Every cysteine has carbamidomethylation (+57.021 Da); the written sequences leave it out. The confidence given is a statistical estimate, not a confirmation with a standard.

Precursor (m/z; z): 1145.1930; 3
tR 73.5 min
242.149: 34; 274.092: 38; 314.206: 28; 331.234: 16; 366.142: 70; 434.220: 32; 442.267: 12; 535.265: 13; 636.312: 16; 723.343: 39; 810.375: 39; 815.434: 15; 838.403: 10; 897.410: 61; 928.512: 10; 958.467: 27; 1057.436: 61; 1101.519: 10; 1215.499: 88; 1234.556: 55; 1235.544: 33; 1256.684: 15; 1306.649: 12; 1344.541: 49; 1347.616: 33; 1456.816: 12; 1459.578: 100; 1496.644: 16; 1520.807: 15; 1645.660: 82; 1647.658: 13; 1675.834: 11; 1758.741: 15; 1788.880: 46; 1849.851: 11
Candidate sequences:
  SLLQPNKFGGTICSGDIWDQ(+0.98)ASCSSSTTCVR: very high, 99%
PTMs: deamidation on Q20
Calculated monoisotopic mass: 3432.5384 Da
Error: +5.5 ppm
Intensity explained: 69%
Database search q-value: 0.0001
Source protein: Complement component C8 alpha chain (C8A, P07357)
Location: 62-92
Precursor neutral mass: 3432.557 Da
Order not shown by the fragments: S1-L3, P5-F8, G9-I12, C13-D16, A21-S22, C29-R31
Fragment assignments:
242.15 int LQ
314.21 b3
434.22 y3
442.27 b4
535.27 y4
636.31 y5
723.34 y6
810.38 y7
838.40 b16++
897.41 y8
928.51 b8
1057.44 y9
1101.52 b20-NH3++
1215.50 y11
1256.68 b12
1344.54 y12
1459.58 y13
1496.64 y27++
1645.66 y14
1675.83 b16
1758.74 y15
1788.88 b17

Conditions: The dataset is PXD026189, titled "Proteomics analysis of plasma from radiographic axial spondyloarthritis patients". The sample originates from Homo sapiens. The sample: material: depleted plasma; time: baseline; treatment: none (pre-treatment); clinical group: axial spondyloarthritis, responder. The enzyme used for digestion was trypsin. Data were collected on Q Exactive HF.